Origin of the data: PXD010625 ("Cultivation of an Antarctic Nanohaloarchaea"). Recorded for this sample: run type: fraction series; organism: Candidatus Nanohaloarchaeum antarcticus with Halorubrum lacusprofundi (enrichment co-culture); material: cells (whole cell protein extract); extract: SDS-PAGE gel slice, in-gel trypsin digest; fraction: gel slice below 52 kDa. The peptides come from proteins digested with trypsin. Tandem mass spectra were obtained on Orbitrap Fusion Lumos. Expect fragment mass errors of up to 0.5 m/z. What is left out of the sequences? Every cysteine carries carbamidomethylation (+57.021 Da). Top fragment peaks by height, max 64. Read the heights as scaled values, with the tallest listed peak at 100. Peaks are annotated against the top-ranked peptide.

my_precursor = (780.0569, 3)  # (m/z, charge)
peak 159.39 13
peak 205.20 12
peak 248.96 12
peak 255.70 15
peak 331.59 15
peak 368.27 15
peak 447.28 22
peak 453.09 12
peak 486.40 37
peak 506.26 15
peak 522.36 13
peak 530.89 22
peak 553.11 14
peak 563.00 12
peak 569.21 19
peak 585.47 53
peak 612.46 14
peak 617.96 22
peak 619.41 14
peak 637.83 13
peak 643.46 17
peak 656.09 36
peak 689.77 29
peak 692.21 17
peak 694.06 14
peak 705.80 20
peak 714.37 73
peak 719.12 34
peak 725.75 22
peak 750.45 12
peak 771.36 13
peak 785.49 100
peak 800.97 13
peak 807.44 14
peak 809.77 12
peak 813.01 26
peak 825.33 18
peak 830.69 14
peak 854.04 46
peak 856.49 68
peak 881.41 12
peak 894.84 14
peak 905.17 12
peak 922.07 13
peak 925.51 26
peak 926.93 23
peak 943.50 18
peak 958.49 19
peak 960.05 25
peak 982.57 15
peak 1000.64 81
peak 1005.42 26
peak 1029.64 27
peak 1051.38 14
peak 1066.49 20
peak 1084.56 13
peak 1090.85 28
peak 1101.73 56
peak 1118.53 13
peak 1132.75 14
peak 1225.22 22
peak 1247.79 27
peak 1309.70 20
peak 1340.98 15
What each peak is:
y3-NH3: 368.27
y4: 486.40
y5: 585.47
b11^2: 619.41
y6: 714.37
y7: 785.49
b16^2: 813.01
y8: 856.49
b9-H2O or y9-H2O: 925.51
b18^2: 926.93
b9 or y9: 943.50
y10-H2O: 982.57
y10: 1000.64
y11: 1101.73
Match: GELNTADELFFTGSAAEVTPIR (90%)
Elemental formula: C103H160N26O36
Bonds covered: 7 of 21
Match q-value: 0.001
Measured neutral mass: 2337.149 Da
Order not fixed by the main ion series: G1-F11, G13-S14, T19-R22